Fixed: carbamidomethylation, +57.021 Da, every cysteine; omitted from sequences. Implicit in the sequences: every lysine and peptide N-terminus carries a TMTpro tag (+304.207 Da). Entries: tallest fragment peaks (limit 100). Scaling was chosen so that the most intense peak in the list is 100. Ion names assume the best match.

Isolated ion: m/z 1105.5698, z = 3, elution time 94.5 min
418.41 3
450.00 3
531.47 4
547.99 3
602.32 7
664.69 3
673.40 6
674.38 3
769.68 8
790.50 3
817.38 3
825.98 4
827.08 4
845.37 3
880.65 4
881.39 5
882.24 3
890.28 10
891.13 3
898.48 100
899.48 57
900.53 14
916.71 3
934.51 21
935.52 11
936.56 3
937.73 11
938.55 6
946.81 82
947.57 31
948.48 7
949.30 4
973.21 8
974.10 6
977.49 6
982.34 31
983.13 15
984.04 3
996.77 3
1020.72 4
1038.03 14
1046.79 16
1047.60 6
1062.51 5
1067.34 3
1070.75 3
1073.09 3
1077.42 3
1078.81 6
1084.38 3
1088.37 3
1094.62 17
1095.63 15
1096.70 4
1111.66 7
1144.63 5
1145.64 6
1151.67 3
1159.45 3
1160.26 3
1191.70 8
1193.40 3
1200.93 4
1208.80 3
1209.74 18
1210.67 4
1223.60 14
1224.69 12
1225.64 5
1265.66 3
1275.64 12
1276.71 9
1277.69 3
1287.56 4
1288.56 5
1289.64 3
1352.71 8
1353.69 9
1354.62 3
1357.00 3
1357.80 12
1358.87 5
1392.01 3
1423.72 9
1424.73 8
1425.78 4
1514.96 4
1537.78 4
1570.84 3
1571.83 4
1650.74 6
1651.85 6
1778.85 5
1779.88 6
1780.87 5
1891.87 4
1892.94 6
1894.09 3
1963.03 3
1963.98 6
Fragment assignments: 602.32 (y5); 673.40 (y6 +A); 898.48 (y8 +PQ); 1094.62 (y10 +PV); 1223.60 (y11 +E); 1352.71 (y12 +E); 1423.72 (y13 +A); 1020.72 (y18^2+); 418.41 (b1 +L); 531.47 (b2 +L); 790.50 (b5 +GSD); 934.51 (b7 +GS); 1144.63 (b9 +PL); 1275.64 (b10 +M); 1537.78 (b12 +DM(ox)); 1650.74 (b13 +L); 1778.85 (b14 +Q); 890.28 (b14^2+); 946.81 (b15^2+ +L); 1963.03 (b16 +A); 982.34 (b16^2+); 1046.79 (b17^2+ +E); 1570.84 (b27^2+); 937.73 (b15-18^2+); 1038.03 (b17-18^2+ or b17-17^2+); 674.38 (y6 isotope); 899.48 (y8 isotope); 935.52 (b7 isotope); 1095.63 (y10 isotope); 1224.69 (y11 isotope); 1276.71 (b10 isotope); 1424.73 (y13 isotope); 1651.85 (b13 isotope); 1779.88 (b14 isotope)
Peptide matches:
- LLGSDGSPLMDM(ox)LQLAEEPVPQAGQELR | 80%
- LLGSDGSPLM(ox)DMLQLAEEPVPQAGQELR | 20%
The doubt is over which residue is modified.
Observed mass: 3313.688 Da

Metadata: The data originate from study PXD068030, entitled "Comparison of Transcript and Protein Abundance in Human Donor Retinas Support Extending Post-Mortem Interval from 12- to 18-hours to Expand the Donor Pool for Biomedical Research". The specimen is from Homo sapiens. The sample: material: retina (macular punch inferior to fovea); mixed in multiplex: post-mortem interval 12 h and 18 h, 7 donors; fraction: high pH fraction 24% acetonitrile. Enzyme: trypsin. Instrument: Orbitrap Eclipse, CID. Fragments were measured at unit resolution, so match them within 0.5 m/z.